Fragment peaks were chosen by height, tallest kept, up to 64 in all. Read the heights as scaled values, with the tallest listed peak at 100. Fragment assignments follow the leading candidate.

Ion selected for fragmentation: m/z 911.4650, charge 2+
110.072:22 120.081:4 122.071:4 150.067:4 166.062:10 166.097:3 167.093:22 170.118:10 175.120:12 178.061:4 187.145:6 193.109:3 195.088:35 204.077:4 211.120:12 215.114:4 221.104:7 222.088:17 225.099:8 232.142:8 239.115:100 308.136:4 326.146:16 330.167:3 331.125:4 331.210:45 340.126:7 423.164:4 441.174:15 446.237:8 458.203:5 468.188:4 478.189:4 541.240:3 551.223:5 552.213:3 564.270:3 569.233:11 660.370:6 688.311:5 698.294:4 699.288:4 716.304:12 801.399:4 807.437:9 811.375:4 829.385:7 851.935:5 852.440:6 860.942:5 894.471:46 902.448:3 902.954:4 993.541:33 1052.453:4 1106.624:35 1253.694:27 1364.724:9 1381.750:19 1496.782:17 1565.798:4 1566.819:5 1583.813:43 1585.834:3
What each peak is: 175.120 is y(1) | 232.142 is y(2) | 331.210 is y(3) | 446.237 is y(4) | 660.370 is y(5) | 807.437 is y(6) | 894.471 is y(7) | 993.541 is y(8) | 1106.624 is y(9) | 1253.694 is y(10) | 1381.750 is y(11) | 1496.782 is y(12) | 1583.813 is y(13) | 860.942 is y(14)^2+ | 239.115 is b(2) | 326.146 is b(3) | 441.174 is b(4) | 569.233 is b(5) | 716.304 is b(6) | 829.385 is b(7) | 215.114 is y(2)-NH3 | 1364.724 is y(11)-NH3 | 1565.798 is y(13)-H2O | 851.935 is y(14)-H2O^2+ | 221.104 is b(2)-H2O | 308.136 is b(3)-H2O | 423.164 is b(4)-H2O | 551.223 is b(5)-H2O | 698.294 is b(6)-H2O | 811.375 is b(7)-H2O | 211.120 is a(2) | 541.240 is a(5) | 688.311 is a(6) | 902.954 is p-NH3^2+ | 225.099 is int HS | 330.167 is int K[+86.0368]D | 331.125 is int SDQ | 340.126 is int HSD | 468.188 is int HSDQ | 564.270 is int SFK[+86.0368]D | 110.072 is imm(H) | 120.081 is imm(F) | 852.440 is y(14)-H2O^2+ iso1
Interpretation: THSDQFLVSFK[+86.0368]DVGR
Confidence in the match: probable
Other candidates: none close
Monoisotopic mass: 1820.9057 Da | Intensity explained: 79% | Cleavages seen: 14 of 14 | Protein: ATP synthase F(1) complex subunit gamma, mitochondrial (Atp5f1c, Q91VR2) | Taxon: Mus musculus | Neutral mass: 1820.915 Da | Order not fixed by the main ion series: none

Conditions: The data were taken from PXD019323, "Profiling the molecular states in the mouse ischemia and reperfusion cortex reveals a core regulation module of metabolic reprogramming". Sampled organism(s): Mus musculus. The study examines how lactate accumulating during the ischemia stage of ischemic stroke affects brain injury through protein lysine lactylation. Label-free proteome and lactylproteome profiling compared mouse ischemic cortex from sham mice, mice after 6 h ischemia, and mice after 1.5 h ischemia plus 24 h reperfusion, with three replicates per group. Cleavage enzyme: trypsin. Fragmentation: HCD; instrument: Q Exactive Plus.